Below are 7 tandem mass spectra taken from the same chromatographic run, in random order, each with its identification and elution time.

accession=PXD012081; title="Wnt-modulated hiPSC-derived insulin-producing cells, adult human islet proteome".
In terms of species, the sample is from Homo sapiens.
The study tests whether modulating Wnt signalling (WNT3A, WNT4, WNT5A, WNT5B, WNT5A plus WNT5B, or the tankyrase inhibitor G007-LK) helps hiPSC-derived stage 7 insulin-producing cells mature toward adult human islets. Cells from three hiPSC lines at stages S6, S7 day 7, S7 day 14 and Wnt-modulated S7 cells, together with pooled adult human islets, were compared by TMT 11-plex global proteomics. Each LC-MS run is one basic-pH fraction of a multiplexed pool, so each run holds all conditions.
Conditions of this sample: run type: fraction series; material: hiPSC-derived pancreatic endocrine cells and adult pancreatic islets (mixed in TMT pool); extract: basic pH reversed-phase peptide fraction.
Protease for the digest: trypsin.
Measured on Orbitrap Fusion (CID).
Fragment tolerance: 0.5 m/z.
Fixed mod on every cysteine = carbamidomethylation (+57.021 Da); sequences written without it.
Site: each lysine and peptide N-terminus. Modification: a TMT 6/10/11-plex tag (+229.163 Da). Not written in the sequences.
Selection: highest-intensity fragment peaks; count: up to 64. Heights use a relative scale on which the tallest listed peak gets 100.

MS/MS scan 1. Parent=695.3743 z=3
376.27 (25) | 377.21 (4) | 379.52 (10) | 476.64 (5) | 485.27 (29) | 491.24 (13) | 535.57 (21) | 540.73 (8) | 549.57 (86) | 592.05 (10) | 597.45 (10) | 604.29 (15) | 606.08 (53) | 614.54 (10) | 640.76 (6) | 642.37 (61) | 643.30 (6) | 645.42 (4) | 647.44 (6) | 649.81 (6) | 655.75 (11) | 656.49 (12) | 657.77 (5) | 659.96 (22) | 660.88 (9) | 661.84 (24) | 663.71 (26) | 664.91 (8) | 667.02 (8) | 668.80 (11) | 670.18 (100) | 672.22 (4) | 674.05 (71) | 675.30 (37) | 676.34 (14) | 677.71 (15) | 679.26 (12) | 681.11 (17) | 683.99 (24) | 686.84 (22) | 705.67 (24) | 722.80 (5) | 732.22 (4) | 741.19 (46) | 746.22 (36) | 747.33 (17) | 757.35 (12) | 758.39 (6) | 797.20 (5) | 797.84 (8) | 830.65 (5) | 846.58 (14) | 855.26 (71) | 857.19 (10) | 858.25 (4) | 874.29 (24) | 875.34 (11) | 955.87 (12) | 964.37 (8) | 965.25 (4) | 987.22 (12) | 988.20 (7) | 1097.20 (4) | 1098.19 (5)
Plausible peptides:
- RGLSNPNELQAAIDSNR	99%
Fragment matches: 376.27: y3, 491.24: y4, 604.29: y5, 675.30: y6, 746.22: y7, 874.29: y8, 757.35: b5, 379.52: b5++, 549.57: b8++, 606.08: b9++, 670.18: b10++, 705.67: b11++, 741.19: b12++, 855.26: b14++, 955.87: b16++, 485.27: y9-H2O++ or b7++, 377.21: y3 isotope, 676.34: y6 isotope, 747.33: y7 isotope, 758.39: b5 isotope, 875.34: y8 isotope
Recorded at 51.2 min

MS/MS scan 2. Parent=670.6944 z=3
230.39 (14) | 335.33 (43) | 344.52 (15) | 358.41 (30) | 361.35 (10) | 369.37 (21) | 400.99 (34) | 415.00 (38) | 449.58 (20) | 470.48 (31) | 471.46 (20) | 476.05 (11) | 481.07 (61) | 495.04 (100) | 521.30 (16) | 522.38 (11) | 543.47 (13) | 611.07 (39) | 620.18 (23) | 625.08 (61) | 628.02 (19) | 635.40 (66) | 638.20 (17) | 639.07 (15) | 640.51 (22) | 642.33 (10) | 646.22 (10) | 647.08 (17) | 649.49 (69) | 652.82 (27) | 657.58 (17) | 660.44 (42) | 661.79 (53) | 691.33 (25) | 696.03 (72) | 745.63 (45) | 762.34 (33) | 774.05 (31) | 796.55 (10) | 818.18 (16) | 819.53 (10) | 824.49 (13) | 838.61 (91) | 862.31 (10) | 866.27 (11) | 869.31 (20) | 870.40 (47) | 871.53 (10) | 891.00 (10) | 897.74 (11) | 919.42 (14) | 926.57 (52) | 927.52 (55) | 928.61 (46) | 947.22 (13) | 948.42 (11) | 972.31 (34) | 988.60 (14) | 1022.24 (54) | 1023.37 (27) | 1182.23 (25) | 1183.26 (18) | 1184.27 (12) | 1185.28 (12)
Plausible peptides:
- KQLCPYAAVGECR	99%
Fragment matches: 335.33: y2, 521.30: y4, 620.18: y5, 691.33: y6, 762.34: y7, 1022.24: y9, 358.41: b2++, 415.00: b3++, 988.60: b4, 495.04: b4++, 543.47: b5++, 625.08: b6++, 660.44: b7++, 696.03: b8++, 745.63: b9++, 774.05: b10++, 838.61: b11++, 1023.37: y9 isotope
Recorded at 44.3 min

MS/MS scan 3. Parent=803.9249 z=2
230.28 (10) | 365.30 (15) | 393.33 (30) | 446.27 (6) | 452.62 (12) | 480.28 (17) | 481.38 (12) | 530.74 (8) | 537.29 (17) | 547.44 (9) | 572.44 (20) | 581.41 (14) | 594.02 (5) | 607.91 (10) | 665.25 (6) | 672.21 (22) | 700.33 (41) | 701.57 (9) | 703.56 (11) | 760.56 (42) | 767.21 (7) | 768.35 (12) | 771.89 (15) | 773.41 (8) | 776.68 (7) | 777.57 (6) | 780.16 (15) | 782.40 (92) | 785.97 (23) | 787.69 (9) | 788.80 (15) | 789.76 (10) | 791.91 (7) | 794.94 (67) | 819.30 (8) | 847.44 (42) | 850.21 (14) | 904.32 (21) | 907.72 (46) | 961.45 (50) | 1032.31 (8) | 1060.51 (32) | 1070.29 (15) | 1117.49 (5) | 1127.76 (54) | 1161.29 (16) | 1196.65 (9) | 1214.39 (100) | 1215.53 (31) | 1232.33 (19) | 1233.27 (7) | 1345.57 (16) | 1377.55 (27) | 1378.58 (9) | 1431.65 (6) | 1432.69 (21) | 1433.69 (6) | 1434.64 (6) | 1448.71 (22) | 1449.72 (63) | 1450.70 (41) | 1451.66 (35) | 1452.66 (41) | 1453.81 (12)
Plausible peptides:
- YSGYFGGVTALSR	99%
Fragment matches: 446.27: y4, 547.44: y5, 703.56: y7, 760.56: y8, 907.72: y9, 1127.76: y11, 1214.39: y12, 607.91: y12++, 393.33: b1, 480.28: b2, 537.29: b3, 700.33: b4, 847.44: b5, 904.32: b6, 961.45: b7, 1060.51: b8, 1345.57: b11, 1432.69: b12, 1196.65: y12-H2O, 365.30: a1, 672.21: a4, 819.30: a5, 794.94: prec-H2O++, 1215.53: y12 isotope, 1433.69: b12 isotope
Recorded at 97.8 min

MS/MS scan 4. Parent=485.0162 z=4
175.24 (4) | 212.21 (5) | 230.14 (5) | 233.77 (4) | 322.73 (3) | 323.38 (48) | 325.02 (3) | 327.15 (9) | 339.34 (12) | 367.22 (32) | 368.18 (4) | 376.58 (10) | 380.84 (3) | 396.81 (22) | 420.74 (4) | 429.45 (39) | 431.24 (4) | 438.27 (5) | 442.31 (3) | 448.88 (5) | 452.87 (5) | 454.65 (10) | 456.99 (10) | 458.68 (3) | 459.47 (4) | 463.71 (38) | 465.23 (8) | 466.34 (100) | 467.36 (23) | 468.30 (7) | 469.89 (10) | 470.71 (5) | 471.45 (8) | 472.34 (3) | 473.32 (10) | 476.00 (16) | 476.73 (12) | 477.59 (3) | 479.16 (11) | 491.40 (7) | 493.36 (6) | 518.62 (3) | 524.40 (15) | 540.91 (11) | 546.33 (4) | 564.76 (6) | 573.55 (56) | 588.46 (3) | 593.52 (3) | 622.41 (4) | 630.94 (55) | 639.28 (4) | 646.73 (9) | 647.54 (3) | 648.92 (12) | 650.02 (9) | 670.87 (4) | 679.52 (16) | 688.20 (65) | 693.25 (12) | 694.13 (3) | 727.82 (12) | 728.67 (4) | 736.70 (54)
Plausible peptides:
- HVPNDCQPDLKR	99%
Fragment matches: 175.24: y1, 429.45: y5++, 493.36: y6++, 573.55: y7++, 630.94: y8++, 688.20: y9++, 736.70: y10++, 524.40: y11+++, 367.22: b1, 466.34: b2, 396.81: b5++, 476.73: b6++, 540.91: b7++, 646.73: b9++, 438.27: a2, 323.38: y3++ or y6-H2O+++, 339.34: b4++ or a1, 368.18: b1 isotope, 467.36: b2 isotope
Recorded at 25.1 min

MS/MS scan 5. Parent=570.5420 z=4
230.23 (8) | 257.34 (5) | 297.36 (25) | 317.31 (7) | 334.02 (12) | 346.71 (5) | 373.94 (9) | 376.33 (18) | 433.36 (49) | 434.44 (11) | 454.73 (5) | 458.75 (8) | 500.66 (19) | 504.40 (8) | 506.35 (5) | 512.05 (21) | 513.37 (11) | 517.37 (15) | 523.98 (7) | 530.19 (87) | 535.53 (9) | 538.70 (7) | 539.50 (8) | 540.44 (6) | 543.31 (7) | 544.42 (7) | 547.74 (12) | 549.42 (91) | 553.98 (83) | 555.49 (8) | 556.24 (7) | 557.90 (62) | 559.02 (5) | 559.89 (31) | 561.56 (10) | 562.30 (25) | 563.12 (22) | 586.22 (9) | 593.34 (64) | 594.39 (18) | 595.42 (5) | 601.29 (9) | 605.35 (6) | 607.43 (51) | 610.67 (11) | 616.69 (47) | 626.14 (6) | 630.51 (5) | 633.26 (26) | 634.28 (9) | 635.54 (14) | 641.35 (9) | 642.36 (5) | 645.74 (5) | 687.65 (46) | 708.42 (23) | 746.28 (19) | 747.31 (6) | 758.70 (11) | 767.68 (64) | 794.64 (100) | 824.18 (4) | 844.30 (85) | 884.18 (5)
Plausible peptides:
- CNEICCVDKEHK	99%
Fragment matches: 376.33: y1, 513.37: y2, 257.34: y2++, 557.90: y5++, 607.43: y6++, 687.65: y7++, 767.68: y8++, 512.05: y8+++, 824.18: y9++, 504.40: b2, 633.26: b3, 746.28: b4, 884.18: b10++, 635.54: b11+++, 605.35: a3, 634.28: b3 isotope, 747.31: b4 isotope
Recorded at 30.6 min

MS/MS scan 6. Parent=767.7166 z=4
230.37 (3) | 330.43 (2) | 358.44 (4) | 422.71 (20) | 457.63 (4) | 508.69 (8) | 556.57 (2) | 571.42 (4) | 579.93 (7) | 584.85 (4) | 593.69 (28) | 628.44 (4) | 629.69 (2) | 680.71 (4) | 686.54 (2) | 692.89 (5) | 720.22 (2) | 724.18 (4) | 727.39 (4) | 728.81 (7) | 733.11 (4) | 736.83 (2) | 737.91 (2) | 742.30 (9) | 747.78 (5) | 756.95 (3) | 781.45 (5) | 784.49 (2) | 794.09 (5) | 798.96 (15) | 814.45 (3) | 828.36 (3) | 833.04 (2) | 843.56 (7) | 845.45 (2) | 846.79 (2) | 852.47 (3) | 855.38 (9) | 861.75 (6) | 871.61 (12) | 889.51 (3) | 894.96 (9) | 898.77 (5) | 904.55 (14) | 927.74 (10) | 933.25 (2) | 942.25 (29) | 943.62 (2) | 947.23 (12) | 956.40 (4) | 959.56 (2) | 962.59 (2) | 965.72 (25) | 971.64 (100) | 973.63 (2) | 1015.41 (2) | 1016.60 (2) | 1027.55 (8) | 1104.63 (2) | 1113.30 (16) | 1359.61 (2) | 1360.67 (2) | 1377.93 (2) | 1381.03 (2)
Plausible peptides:
- QVGNVTKPTVIISQEGDKVVIR	99%
Fragment matches: 843.56: y5, 422.71: y5++, 508.69: y7++, 1359.61: y10, 942.25: y15++, 871.61: y20+++, 904.55: y21+++, 628.44: b4, 727.39: b5, 828.36: b6, 593.69: b7++, 742.30: b10++, 798.96: b11++, 855.38: b12++, 962.59: b14++, 1113.30: b17++, 894.96: b19+++, 927.74: b20+++, 965.72: b21+++, 784.49: y12-H2O++, 1360.67: y10 isotope
Recorded at 124.6 min

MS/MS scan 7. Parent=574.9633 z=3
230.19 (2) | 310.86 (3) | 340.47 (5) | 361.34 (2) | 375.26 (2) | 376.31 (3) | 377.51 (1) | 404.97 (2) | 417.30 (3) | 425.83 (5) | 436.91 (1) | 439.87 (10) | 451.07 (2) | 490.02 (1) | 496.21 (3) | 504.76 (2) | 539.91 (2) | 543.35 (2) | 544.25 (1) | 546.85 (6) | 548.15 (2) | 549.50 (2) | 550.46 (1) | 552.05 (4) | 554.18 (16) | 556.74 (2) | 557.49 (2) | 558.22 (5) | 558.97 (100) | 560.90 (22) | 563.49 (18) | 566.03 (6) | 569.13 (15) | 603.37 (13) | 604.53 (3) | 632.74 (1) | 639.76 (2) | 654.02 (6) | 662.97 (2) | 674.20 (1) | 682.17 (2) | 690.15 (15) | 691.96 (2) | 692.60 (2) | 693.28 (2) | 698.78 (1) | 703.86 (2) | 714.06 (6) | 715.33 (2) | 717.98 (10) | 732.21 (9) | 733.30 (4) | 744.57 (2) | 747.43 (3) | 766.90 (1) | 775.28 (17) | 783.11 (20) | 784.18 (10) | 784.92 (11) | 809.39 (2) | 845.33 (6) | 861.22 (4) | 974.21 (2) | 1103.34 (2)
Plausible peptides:
- FSREELEWQNR	99%
Fragment matches: 417.30: y3, 732.21: y5, 845.33: y6, 310.86: b3++, 375.26: b4++, 439.87: b5++, 496.21: b6++, 560.90: b7++, 654.02: b8++, 717.98: b9++, 775.28: b10++, 603.37: y4 or b3-NH3, 569.13: prec-H2O+++, 733.30: y5 isotope
Recorded at 48.2 min